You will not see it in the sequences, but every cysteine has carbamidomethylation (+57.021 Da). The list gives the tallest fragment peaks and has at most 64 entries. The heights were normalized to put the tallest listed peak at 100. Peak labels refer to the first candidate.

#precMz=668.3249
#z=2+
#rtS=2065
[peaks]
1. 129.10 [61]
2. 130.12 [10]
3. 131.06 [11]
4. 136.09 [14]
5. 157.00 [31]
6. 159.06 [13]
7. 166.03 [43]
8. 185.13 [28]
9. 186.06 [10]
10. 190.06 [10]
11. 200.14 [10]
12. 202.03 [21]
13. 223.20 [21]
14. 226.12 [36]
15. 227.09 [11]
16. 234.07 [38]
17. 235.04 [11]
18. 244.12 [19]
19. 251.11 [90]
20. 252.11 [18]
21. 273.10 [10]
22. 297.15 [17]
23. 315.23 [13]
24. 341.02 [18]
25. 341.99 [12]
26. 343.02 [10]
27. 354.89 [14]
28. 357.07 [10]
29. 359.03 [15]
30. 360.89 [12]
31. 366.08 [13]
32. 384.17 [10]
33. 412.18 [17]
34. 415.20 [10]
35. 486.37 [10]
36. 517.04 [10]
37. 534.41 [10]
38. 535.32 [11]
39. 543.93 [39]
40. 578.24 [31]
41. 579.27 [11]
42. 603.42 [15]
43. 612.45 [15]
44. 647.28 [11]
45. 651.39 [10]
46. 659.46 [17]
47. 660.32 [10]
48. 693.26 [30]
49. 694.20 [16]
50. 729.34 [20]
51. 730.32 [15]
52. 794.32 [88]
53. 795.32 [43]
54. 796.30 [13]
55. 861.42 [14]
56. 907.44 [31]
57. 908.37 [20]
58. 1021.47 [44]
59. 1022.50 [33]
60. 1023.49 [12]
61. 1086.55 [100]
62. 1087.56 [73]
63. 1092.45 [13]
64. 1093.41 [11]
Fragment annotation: y1 +R[Label:13C(6)15N(4)] 185.13; y4 +TYE 578.24; y5 +D 693.26; y6 +T 794.32; y7 +L 907.44; y8 +N 1021.47; y9 +A 1092.45; b2 +GV 157.00; b3 +S 244.12; b4 +A 315.23; b3-18 226.12; b5-17 412.18; a2 129.10; b4-18 or y2-17 297.15; prec-18(2+) 659.46; imm Y 136.09; y4 isotope 579.27; y5 isotope 694.20; y6 isotope 795.32; y7 isotope 908.37; y9 isotope 1093.41
Best hit: GVSANLTDTYER[Label:13C(6)15N(4)], probability 0.99
PTMs: a heavy SILAC label on R12
Formula: C49[13C]6H88N12[15N]4O22
Monoisotopic mass: 1334.6342 Da
Precursor error: +0.8 ppm
Bonds covered: 8 of 11
Protein match: Importin subunit beta-3 (PSE1, P32337)
Position in protein: 797-808
Measured neutral mass: 1334.635 Da
Stretches of unproven order: G1-V2, T9-E11

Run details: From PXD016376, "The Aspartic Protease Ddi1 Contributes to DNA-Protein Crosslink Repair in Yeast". Sample: Saccharomyces cerevisiae. Conditions of this sample: material: chromatin fraction. Protease: trypsin. Mass spectrometer Orbitrap Fusion, fragmentation HCD. Fragment masses are of low resolution, good to about 0.5 m/z.